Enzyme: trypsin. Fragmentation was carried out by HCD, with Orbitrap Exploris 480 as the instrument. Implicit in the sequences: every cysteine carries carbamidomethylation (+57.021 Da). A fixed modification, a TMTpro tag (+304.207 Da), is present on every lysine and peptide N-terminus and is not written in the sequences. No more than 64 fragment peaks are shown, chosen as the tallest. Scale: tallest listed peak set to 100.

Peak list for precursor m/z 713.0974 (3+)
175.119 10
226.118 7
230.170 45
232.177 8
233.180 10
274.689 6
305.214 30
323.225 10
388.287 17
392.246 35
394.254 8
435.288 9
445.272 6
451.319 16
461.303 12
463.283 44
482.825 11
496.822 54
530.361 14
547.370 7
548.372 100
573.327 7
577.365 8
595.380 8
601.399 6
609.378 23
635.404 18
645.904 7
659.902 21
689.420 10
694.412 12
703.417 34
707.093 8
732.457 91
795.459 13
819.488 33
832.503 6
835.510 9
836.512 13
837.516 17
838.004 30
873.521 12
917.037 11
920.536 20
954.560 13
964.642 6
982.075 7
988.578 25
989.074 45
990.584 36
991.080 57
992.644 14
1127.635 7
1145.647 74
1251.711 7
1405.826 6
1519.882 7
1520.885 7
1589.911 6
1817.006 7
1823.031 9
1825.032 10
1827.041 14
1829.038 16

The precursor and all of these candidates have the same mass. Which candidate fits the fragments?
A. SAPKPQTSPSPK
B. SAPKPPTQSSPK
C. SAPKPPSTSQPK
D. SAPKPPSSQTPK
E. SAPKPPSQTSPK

Answer: A, SAPKPQTSPSPK.

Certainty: near certain, 99%
Ion assignments:
- 548.372: y2
- 732.457: y4
- 1145.647: y8
- 496.822: b4++
- 463.283: b2
- 392.246: b1
- 703.417: b8++
- 819.488: y5
- 305.214: tag ion
- 838.004: y10++
- 609.378: b6++
- 659.902: b7++
- 920.536: y6
- 635.404: y3
- 451.319: y1
- 992.644: b4
- 530.361: y2-H2O
- 795.459: b10++
- 694.412: b8-H2O++
- 873.521: y11++
- 435.288: a2
- 707.093: p-H2O+++
- 573.327: y8++
- 226.118: int PQ
- 1127.635: y8-H2O
- 964.642: a4
- 1589.911: b10
- 274.689: y2++
- 1405.826: b8
- 601.399: int APK
- 445.272: b2-H2O